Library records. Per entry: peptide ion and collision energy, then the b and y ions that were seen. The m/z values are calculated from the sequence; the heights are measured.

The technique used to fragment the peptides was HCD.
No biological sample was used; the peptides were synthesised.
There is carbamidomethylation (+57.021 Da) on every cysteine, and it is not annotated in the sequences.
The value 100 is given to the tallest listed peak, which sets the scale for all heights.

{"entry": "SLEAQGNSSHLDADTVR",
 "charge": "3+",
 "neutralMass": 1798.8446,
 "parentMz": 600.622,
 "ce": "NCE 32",
 "data": [
  {"mz": 175.1190, "rel": 23.0, "ann": "y(1)"},
  {"mz": 201.1234, "rel": 88.0, "ann": "b(2)"},
  {"mz": 274.1874, "rel": 3.0, "ann": "y(2)"},
  {"mz": 330.1660, "rel": 29.0, "ann": "b(3)"},
  {"mz": 375.2350, "rel": 40.0, "ann": "y(3)"},
  {"mz": 401.2031, "rel": 9.0, "ann": "b(4)"},
  {"mz": 463.7382, "rel": 28.0, "ann": "y(8)++"},
  {"mz": 490.2620, "rel": 10.0, "ann": "y(4)"},
  {"mz": 507.2542, "rel": 12.0, "ann": "y(9)++"},
  {"mz": 529.2617, "rel": 1.0, "ann": "b(5)"},
  {"mz": 550.7702, "rel": 17.0, "ann": "y(10)++"},
  {"mz": 561.2991, "rel": 36.0, "ann": "y(5)"},
  {"mz": 607.7916, "rel": 17.0, "ann": "y(11)++"},
  {"mz": 636.3024, "rel": 100.0, "ann": "y(12)++"},
  {"mz": 676.3260, "rel": 54.0, "ann": "y(6)"},
  {"mz": 700.3260, "rel": 23.0, "ann": "b(7)"},
  {"mz": 735.8502, "rel": 83.0, "ann": "y(14)++"},
  {"mz": 789.4101, "rel": 50.0, "ann": "y(7)"},
  {"mz": 800.3715, "rel": 69.0, "ann": "y(15)++"},
  {"mz": 926.4690, "rel": 31.0, "ann": "y(8)"},
  {"mz": 1013.5010, "rel": 21.0, "ann": "y(9)"},
  {"mz": 1100.5331, "rel": 15.0, "ann": "y(10)"},
  {"mz": 1214.5760, "rel": 5.0, "ann": "y(11)"},
  {"mz": 1271.5974, "rel": 19.0, "ann": "y(12)"},
  {"mz": 1399.6560, "rel": 1.0, "ann": "y(13)"}
]}

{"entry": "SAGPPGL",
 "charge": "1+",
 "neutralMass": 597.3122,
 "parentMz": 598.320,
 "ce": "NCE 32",
 "data": [
  {"mz": 159.0764, "rel": 1.0, "ann": "b(2)"},
  {"mz": 216.0979, "rel": 7.0, "ann": "b(3)"},
  {"mz": 286.1761, "rel": 28.0, "ann": "y(3)"},
  {"mz": 313.1506, "rel": 13.0, "ann": "b(4)"},
  {"mz": 383.2289, "rel": 100.0, "ann": "y(4)"},
  {"mz": 410.2034, "rel": 5.0, "ann": "b(5)"},
  {"mz": 440.2504, "rel": 35.0, "ann": "y(5)"},
  {"mz": 467.2249, "rel": 4.0, "ann": "b(6)"},
  {"mz": 511.2875, "rel": 1.0, "ann": "y(6)"}
]}

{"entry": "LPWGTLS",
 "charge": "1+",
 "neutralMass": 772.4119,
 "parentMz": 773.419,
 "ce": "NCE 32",
 "data": [
  {"mz": 211.1441, "rel": 72.0, "ann": "b(2)"},
  {"mz": 397.2234, "rel": 52.0, "ann": "b(3)"},
  {"mz": 454.2449, "rel": 49.0, "ann": "b(4)"},
  {"mz": 555.2925, "rel": 90.0, "ann": "b(5)"},
  {"mz": 660.3351, "rel": 100.0, "ann": "y(6)"},
  {"mz": 668.3766, "rel": 46.0, "ann": "b(6)"}
]}

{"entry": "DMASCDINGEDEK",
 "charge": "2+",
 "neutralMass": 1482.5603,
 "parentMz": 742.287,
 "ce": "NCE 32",
 "data": [
  {"mz": 147.1128, "rel": 8.4, "ann": "y(1)"},
  {"mz": 247.0747, "rel": 100.0, "ann": "b(2)"},
  {"mz": 276.1554, "rel": 16.8, "ann": "y(2)"},
  {"mz": 318.1118, "rel": 33.7, "ann": "b(3)"},
  {"mz": 391.1823, "rel": 18.9, "ann": "y(3)"},
  {"mz": 405.1439, "rel": 8.4, "ann": "b(4)"},
  {"mz": 520.2249, "rel": 5.3, "ann": "y(4)"},
  {"mz": 540.2191, "rel": 7.4, "ann": "y(9)++"},
  {"mz": 565.1745, "rel": 1.1, "ann": "b(5)"},
  {"mz": 577.2464, "rel": 33.7, "ann": "y(5)"},
  {"mz": 583.7352, "rel": 2.1, "ann": "y(10)++"},
  {"mz": 680.2014, "rel": 4.2, "ann": "b(6)"},
  {"mz": 691.2893, "rel": 50.5, "ann": "y(6)"},
  {"mz": 804.3734, "rel": 26.3, "ann": "y(7)"},
  {"mz": 919.4003, "rel": 40.0, "ann": "y(8)"},
  {"mz": 1079.4310, "rel": 30.5, "ann": "y(9)"},
  {"mz": 1166.4630, "rel": 53.7, "ann": "y(10)"},
  {"mz": 1237.5001, "rel": 29.5, "ann": "y(11)"}
]}

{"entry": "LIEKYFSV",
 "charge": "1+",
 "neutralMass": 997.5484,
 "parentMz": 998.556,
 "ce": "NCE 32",
 "data": [
  {"mz": 205.1183, "rel": 3.8, "ann": "y(2)"},
  {"mz": 227.1754, "rel": 49.4, "ann": "b(2)"},
  {"mz": 352.1867, "rel": 2.5, "ann": "y(3)"},
  {"mz": 356.2180, "rel": 36.7, "ann": "b(3)"},
  {"mz": 484.3130, "rel": 25.3, "ann": "b(4)"},
  {"mz": 515.2500, "rel": 2.5, "ann": "y(4)"},
  {"mz": 643.3450, "rel": 31.6, "ann": "y(5)"},
  {"mz": 647.3763, "rel": 100.0, "ann": "b(5)"},
  {"mz": 772.3876, "rel": 12.7, "ann": "y(6)"},
  {"mz": 794.4447, "rel": 39.2, "ann": "b(6)"},
  {"mz": 881.4767, "rel": 11.4, "ann": "b(7)"}
]}

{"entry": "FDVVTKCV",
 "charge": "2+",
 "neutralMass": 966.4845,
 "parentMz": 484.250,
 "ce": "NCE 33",
 "data": [
  {"mz": 118.0863, "rel": 3.0, "ann": "y(1)"},
  {"mz": 263.1026, "rel": 100.0, "ann": "b(2)"},
  {"mz": 278.1169, "rel": 56.0, "ann": "y(2)"},
  {"mz": 362.1711, "rel": 24.0, "ann": "b(3)"},
  {"mz": 406.2119, "rel": 41.0, "ann": "y(3)"},
  {"mz": 461.2395, "rel": 4.0, "ann": "b(4)"},
  {"mz": 507.2596, "rel": 65.0, "ann": "y(4)"},
  {"mz": 562.2871, "rel": 1.0, "ann": "b(5)"},
  {"mz": 606.3279, "rel": 45.0, "ann": "y(5)"},
  {"mz": 705.3964, "rel": 24.0, "ann": "y(6)"},
  {"mz": 820.4233, "rel": 15.0, "ann": "y(7)"},
  {"mz": 850.4128, "rel": 2.0, "ann": "b(7)"}
]}

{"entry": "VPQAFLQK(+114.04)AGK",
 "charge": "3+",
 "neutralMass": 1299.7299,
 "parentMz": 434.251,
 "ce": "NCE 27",
 "data": [
  {"mz": 147.1128, "rel": 13.0, "ann": "y(1)"},
  {"mz": 197.1284, "rel": 9.0, "ann": "b(2)"},
  {"mz": 204.1343, "rel": 37.0, "ann": "y(2)"},
  {"mz": 259.1583, "rel": 4.0, "ann": "y(4)++"},
  {"mz": 275.1714, "rel": 75.0, "ann": "y(3)"},
  {"mz": 323.1876, "rel": 4.0, "ann": "y(5)++"},
  {"mz": 325.1870, "rel": 6.0, "ann": "b(3)"},
  {"mz": 379.7296, "rel": 5.0, "ann": "y(6)++"},
  {"mz": 396.2242, "rel": 32.0, "ann": "b(4)"},
  {"mz": 488.7823, "rel": 1.0, "ann": "y(8)++"},
  {"mz": 513.7902, "rel": 3.0, "ann": "b(8)++"},
  {"mz": 517.3093, "rel": 100.0, "ann": "y(4)"},
  {"mz": 543.2925, "rel": 65.0, "ann": "b(5)"},
  {"mz": 552.8116, "rel": 4.0, "ann": "y(9)++"},
  {"mz": 601.3380, "rel": 61.0, "ann": "y(10)++"},
  {"mz": 645.3679, "rel": 43.0, "ann": "y(5)"},
  {"mz": 656.3766, "rel": 31.0, "ann": "b(6)"},
  {"mz": 758.4519, "rel": 13.0, "ann": "y(6)"},
  {"mz": 784.4352, "rel": 12.0, "ann": "b(7)"},
  {"mz": 905.5203, "rel": 8.0, "ann": "y(7)"},
  {"mz": 976.5574, "rel": 18.0, "ann": "y(8)"},
  {"mz": 1104.6160, "rel": 2.0, "ann": "y(9)"}
]}

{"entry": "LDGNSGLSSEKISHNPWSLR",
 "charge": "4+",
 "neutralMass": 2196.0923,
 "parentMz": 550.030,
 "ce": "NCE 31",
 "data": [
  {"mz": 175.1190, "rel": 13.0, "ann": "y(1)"},
  {"mz": 229.1183, "rel": 46.0, "ann": "b(2)"},
  {"mz": 286.1397, "rel": 5.0, "ann": "b(3)"},
  {"mz": 288.2030, "rel": 4.0, "ann": "y(2)"},
  {"mz": 329.6872, "rel": 34.0, "ann": "y(5)++"},
  {"mz": 375.2350, "rel": 13.0, "ann": "y(3)"},
  {"mz": 386.7086, "rel": 7.0, "ann": "y(6)++"},
  {"mz": 455.2381, "rel": 6.0, "ann": "y(7)++"},
  {"mz": 456.2457, "rel": 3.0, "ann": "y(11)+++"},
  {"mz": 485.2564, "rel": 4.0, "ann": "y(12)+++"},
  {"mz": 498.7541, "rel": 6.0, "ann": "y(8)++"},
  {"mz": 514.2671, "rel": 9.0, "ann": "y(13)+++"},
  {"mz": 544.2361, "rel": 2.0, "ann": "b(6)"},
  {"mz": 551.9617, "rel": 5.0, "ann": "y(14)+++"},
  {"mz": 555.2961, "rel": 6.0, "ann": "y(9)++"},
  {"mz": 561.3143, "rel": 10.0, "ann": "y(4)"},
  {"mz": 570.9689, "rel": 10.0, "ann": "y(15)+++"},
  {"mz": 599.9796, "rel": 23.0, "ann": "y(16)+++"},
  {"mz": 619.3436, "rel": 9.0, "ann": "y(10)++"},
  {"mz": 637.9939, "rel": 7.0, "ann": "y(17)+++"},
  {"mz": 657.0010, "rel": 23.0, "ann": "y(18)+++"},
  {"mz": 658.3671, "rel": 100.0, "ann": "y(5)"},
  {"mz": 683.8649, "rel": 9.0, "ann": "y(11)++"},
  {"mz": 695.3434, "rel": 26.0, "ann": "y(19)+++"},
  {"mz": 713.3521, "rel": 2.0, "ann": "b(14)++"},
  {"mz": 727.3810, "rel": 24.0, "ann": "y(12)++"},
  {"mz": 770.8970, "rel": 84.0, "ann": "y(13)++"},
  {"mz": 772.4100, "rel": 34.0, "ann": "y(6)"},
  {"mz": 827.4390, "rel": 20.0, "ann": "y(14)++"},
  {"mz": 855.9497, "rel": 49.0, "ann": "y(15)++"},
  {"mz": 899.4658, "rel": 28.0, "ann": "y(16)++"},
  {"mz": 909.4689, "rel": 8.0, "ann": "y(7)"},
  {"mz": 956.4872, "rel": 3.0, "ann": "y(17)++"},
  {"mz": 996.5010, "rel": 17.0, "ann": "y(8)"},
  {"mz": 1109.5851, "rel": 8.0, "ann": "y(9)"}
]}

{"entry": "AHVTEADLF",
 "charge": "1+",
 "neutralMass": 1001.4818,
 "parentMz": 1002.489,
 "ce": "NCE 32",
 "data": [
  {"mz": 209.1033, "rel": 100.0, "ann": "b(2)"},
  {"mz": 308.1717, "rel": 72.0, "ann": "b(3)"},
  {"mz": 409.2194, "rel": 19.0, "ann": "b(4)"},
  {"mz": 538.2620, "rel": 21.0, "ann": "b(5)"},
  {"mz": 609.2991, "rel": 14.0, "ann": "b(6)"},
  {"mz": 724.3260, "rel": 41.0, "ann": "b(7)"},
  {"mz": 837.4101, "rel": 10.0, "ann": "b(8)"}
]}

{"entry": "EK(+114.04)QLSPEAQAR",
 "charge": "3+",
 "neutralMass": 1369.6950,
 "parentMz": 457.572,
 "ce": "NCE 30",
 "data": [
  {"mz": 175.1190, "rel": 10.0, "ann": "y(1)"},
  {"mz": 246.1561, "rel": 4.0, "ann": "y(2)"},
  {"mz": 250.6268, "rel": 1.0, "ann": "b(3)++"},
  {"mz": 336.1772, "rel": 56.0, "ann": "y(6)++"},
  {"mz": 372.1878, "rel": 7.0, "ann": "b(2)"},
  {"mz": 374.2146, "rel": 9.0, "ann": "y(3)"},
  {"mz": 379.6932, "rel": 2.0, "ann": "y(7)++"},
  {"mz": 399.2112, "rel": 1.0, "ann": "b(6)++"},
  {"mz": 445.2518, "rel": 47.0, "ann": "y(4)"},
  {"mz": 500.2463, "rel": 10.0, "ann": "b(3)"},
  {"mz": 574.2944, "rel": 37.0, "ann": "y(5)"},
  {"mz": 613.3304, "rel": 6.0, "ann": "b(4)"},
  {"mz": 671.3471, "rel": 100.0, "ann": "y(6)"},
  {"mz": 700.3624, "rel": 7.0, "ann": "b(5)"},
  {"mz": 758.3792, "rel": 5.0, "ann": "y(7)"}
]}

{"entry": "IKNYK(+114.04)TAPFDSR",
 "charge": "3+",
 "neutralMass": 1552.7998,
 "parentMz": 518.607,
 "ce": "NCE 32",
 "data": [
  {"mz": 175.1190, "rel": 3.0, "ann": "y(1)"},
  {"mz": 242.1863, "rel": 5.0, "ann": "b(2)"},
  {"mz": 262.1510, "rel": 36.0, "ann": "y(2)"},
  {"mz": 311.1532, "rel": 26.0, "ann": "y(5)++"},
  {"mz": 346.6718, "rel": 1.0, "ann": "y(6)++"},
  {"mz": 356.2292, "rel": 2.0, "ann": "b(3)"},
  {"mz": 377.1779, "rel": 8.0, "ann": "y(3)"},
  {"mz": 381.2189, "rel": 1.0, "ann": "b(5)++"},
  {"mz": 431.7427, "rel": 2.0, "ann": "b(6)++"},
  {"mz": 467.2613, "rel": 2.0, "ann": "b(7)++"},
  {"mz": 518.2645, "rel": 3.0, "ann": "y(8)++"},
  {"mz": 519.2925, "rel": 4.0, "ann": "b(4)"},
  {"mz": 524.2463, "rel": 16.0, "ann": "y(4)"},
  {"mz": 599.7962, "rel": 1.0, "ann": "y(9)++"},
  {"mz": 621.2991, "rel": 100.0, "ann": "y(5)"},
  {"mz": 692.3362, "rel": 14.0, "ann": "y(6)"},
  {"mz": 720.8651, "rel": 3.0, "ann": "y(11)++"},
  {"mz": 761.4304, "rel": 4.0, "ann": "b(5)"},
  {"mz": 793.3839, "rel": 14.0, "ann": "y(7)"},
  {"mz": 862.4781, "rel": 2.0, "ann": "b(6)"},
  {"mz": 933.5153, "rel": 4.0, "ann": "b(7)"}
]}

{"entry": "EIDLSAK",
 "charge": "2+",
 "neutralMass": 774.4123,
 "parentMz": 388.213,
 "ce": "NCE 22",
 "data": [
  {"mz": 147.1128, "rel": 10.0, "ann": "y(1)"},
  {"mz": 218.1499, "rel": 16.0, "ann": "y(2)"},
  {"mz": 243.1339, "rel": 3.0, "ann": "b(2)"},
  {"mz": 267.1501, "rel": 4.0, "ann": "y(5)++"},
  {"mz": 305.1819, "rel": 79.0, "ann": "y(3)"},
  {"mz": 323.6921, "rel": 3.0, "ann": "y(6)++"},
  {"mz": 418.2660, "rel": 25.0, "ann": "y(4)"},
  {"mz": 533.2930, "rel": 100.0, "ann": "y(5)"},
  {"mz": 646.3770, "rel": 3.0, "ann": "y(6)"}
]}